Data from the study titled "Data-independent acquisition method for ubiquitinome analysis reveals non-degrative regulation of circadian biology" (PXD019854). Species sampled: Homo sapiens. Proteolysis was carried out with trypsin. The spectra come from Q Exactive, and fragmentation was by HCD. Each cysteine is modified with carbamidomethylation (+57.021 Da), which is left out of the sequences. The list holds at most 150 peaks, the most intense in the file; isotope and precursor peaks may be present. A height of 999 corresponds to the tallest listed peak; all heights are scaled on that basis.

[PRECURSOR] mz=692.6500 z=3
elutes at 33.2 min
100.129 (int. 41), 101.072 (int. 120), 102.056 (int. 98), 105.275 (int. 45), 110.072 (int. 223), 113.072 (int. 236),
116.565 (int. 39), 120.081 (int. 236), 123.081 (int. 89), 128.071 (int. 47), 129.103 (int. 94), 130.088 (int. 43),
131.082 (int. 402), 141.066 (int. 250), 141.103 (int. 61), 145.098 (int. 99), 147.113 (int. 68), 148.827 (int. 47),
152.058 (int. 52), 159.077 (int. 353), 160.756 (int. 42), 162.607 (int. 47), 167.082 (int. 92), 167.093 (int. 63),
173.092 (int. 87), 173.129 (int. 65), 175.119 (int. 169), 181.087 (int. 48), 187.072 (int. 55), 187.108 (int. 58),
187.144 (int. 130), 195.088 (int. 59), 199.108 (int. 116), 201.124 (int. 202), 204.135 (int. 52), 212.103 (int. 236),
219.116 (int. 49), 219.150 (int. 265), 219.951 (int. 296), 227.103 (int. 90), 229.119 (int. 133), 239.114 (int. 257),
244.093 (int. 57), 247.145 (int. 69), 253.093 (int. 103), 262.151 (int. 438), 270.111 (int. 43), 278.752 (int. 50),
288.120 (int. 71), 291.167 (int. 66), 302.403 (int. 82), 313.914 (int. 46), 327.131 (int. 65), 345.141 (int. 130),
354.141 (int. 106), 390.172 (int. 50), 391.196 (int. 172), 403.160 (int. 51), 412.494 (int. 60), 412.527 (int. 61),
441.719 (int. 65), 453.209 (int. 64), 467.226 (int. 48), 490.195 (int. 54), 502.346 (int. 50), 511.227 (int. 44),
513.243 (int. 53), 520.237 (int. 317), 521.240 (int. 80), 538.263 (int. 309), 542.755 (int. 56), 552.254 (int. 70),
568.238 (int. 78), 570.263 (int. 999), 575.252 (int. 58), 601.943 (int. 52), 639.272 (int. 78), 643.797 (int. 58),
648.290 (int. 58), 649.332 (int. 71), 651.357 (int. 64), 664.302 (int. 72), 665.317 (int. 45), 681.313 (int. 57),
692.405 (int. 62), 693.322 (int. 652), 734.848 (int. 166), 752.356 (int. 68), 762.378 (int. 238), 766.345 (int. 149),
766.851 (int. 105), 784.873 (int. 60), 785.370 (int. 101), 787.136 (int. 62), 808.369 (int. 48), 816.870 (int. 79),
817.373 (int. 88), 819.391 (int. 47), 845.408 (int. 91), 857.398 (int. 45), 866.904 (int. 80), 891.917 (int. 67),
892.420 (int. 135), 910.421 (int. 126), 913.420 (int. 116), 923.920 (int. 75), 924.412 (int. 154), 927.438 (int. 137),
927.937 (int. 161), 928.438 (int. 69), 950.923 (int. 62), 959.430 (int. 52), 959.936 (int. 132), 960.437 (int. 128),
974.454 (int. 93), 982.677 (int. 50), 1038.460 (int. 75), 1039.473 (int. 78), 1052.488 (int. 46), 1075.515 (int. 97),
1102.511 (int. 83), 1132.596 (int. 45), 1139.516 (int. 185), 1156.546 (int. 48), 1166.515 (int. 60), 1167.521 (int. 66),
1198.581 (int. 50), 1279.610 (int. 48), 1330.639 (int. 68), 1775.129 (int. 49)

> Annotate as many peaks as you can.
| m/z | ion |
|---|---|
| 175.119 | y1 +R |
| 262.151 | y2 +S |
| 391.196 | y3 +E |
| 520.237 | y4 +E |
| 762.378 | y5 +K(gg) |
| 1038.460 | y7 +EM(ox) |
| 1166.515 | y8 +Q |
| 1279.610 | y9 +L |
| 766.345 | y11 2+ +HD |
| 816.870 | y12 2+ +T |
| 923.920 | y14 2+ +DV |
| 959.430 | y15 2+ +A |
| 159.077 | b2 +GT |
| 345.141 | b4 +AD |
| 910.421 | b9 |
| 1167.521 | b11 +QE |
| 845.408 | y6-CH4SO |
| 974.454 | y7-CH4SO |
| 1102.511 | y8-CH4SO |
| 784.873 | y12-CH4SO 2+ |
| 857.398 | y13-H2O 2+ |
| 891.917 | y14-CH4SO 2+ |
| 927.438 | y15-CH4SO 2+ |
| 950.923 | y15-NH3 2+ |
| 141.066 | b2-H2O |
| 212.103 | b3-H2O |
| 327.131 | b4-H2O |
| 664.302 | b7-H2O |
| 390.172 | b8-H2O 2+ |
| 892.420 | b9-H2O |
| 131.082 | a2 |
| 270.111 | internal TAD-H2O |
| 288.120 | internal TAD |
| 354.141 | internal THD |
| 453.209 | internal DVTH |
| 467.226 | internal THDL |
| 101.072 | imm. Q |
| 102.056 | imm. E |
| 110.072 | imm. H |
| 521.240 | y4 13C |
| 766.851 | y11 2+ 13C |
| 785.370 | y12-CH4SO 2+ 13C |
| 817.373 | y12 2+ 13C |
| 927.937 | y15-CH4SO 2+ 13C |
| 928.438 | y15-CH4SO 2+ 13C2 |

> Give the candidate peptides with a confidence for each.
GTADVTHDLQEM(ox)K(gg)EESR
Conf.: high, 99%
Competing matches: none in contention

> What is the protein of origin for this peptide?
Solute carrier family 2, facilitated glucose transporter member 1 (SLC2A1, P11166), residues 233 to 249.

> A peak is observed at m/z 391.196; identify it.
The peak at m/z 391.196 belongs to y3, i.e. the last 3 residues (ESR), charge 1+.